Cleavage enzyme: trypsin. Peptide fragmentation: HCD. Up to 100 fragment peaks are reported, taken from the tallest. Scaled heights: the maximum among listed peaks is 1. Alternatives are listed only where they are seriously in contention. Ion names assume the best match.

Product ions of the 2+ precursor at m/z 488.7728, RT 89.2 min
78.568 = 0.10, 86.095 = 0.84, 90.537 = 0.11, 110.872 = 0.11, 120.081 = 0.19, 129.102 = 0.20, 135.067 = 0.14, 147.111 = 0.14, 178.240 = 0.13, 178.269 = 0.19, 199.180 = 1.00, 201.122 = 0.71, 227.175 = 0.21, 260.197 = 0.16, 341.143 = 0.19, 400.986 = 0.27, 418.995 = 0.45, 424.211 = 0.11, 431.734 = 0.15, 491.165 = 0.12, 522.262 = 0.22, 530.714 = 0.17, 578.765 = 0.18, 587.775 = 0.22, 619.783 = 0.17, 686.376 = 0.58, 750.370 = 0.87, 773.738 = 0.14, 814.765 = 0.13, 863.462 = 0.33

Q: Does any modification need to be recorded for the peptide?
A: Yes, the peptide has oxidation on M5.

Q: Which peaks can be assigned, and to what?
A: 147.11 -> y1 +K; 260.20 -> y2 +L; 522.26 -> y4 +M(ox)D; 750.37 -> y6 +DL; 863.46 -> y7 +L; 227.18 -> b2 +LL; 129.10 -> y1-18; 686.38 -> y6-64; 199.18 -> a2; 86.10 -> imm(L/I)

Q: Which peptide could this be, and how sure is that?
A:
- LLDLM(ox)DLK | almost certain